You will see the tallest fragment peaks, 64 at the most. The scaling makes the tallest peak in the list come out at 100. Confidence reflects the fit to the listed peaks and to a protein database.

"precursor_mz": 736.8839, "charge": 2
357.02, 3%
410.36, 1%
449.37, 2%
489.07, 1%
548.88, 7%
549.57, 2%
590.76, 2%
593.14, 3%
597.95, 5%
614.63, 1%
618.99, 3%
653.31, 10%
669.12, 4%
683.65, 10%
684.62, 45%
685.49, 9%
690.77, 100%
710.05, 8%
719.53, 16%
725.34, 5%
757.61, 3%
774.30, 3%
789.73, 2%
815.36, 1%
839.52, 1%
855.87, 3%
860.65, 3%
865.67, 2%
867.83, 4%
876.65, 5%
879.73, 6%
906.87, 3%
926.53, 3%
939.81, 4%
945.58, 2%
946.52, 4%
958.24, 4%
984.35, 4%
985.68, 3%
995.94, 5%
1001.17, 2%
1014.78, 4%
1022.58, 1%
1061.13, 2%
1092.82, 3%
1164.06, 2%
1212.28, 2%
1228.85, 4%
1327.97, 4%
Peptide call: MPLNAYVLNFYK
Probability: 65%
Measured neutral mass: 1471.753 Da
Identified fragments: b(6)+ = 690.77 | y(5)+ = 684.62 | y(5)+ isotope = 685.49 | y(7)+ = 946.52

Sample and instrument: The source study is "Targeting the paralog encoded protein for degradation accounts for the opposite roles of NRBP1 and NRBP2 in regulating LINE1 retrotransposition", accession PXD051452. Species sampled: Homo sapiens. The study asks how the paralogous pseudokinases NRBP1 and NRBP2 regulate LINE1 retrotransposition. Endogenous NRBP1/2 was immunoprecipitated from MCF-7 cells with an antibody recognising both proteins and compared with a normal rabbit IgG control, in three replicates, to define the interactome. Protease for the digest: trypsin. Low-resolution MS/MS; allow 0.5 m/z on fragment masses.